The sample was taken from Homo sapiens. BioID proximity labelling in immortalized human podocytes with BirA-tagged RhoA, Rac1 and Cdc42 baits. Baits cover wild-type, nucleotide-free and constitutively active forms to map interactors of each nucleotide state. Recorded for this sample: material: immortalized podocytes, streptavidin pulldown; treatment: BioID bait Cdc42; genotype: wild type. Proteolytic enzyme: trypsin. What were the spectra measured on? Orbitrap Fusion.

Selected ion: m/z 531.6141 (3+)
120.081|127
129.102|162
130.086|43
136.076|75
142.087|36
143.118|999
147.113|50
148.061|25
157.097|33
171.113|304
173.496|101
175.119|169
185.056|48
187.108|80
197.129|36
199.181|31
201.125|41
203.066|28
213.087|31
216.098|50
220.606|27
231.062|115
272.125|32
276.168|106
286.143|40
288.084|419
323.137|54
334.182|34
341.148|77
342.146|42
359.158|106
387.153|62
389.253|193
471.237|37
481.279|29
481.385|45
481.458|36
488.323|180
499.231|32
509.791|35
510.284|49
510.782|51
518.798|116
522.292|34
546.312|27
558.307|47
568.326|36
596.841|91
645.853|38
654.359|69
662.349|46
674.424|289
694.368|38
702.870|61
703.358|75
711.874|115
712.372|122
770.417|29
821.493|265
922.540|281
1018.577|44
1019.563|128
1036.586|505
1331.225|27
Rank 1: AVDDGVNTFK(+58.01)VLTR (leaning)
Neutral mass: 1591.820 Da
Ions assigned:
imm(F): 120.081
int(GV-CO): 129.102
a2: 143.118
int(GV): 157.097
b2: 171.113
y1: 175.119
int(DD-CO): 203.066
int(NT): 216.098
int(DD): 231.062
int(DGV): 272.125
y2: 276.168
b3: 286.143
int(DDG): 288.084
int(VDDG): 387.153
y3: 389.253
y4: 488.323
y8-H2O++: 509.791
y8-NH3++: 510.284
y8-NH3++ 13C: 510.782
y8++: 518.798
y9++: 568.326
y10++: 596.841
y11++: 654.359
y5: 674.424
y12-H2O++: 702.870
y12-NH3++: 703.358
y12++: 711.874
y12++ 13C: 712.372
y6: 821.493
y7: 922.540
y8-H2O: 1018.577
y8-NH3: 1019.563
y8: 1036.586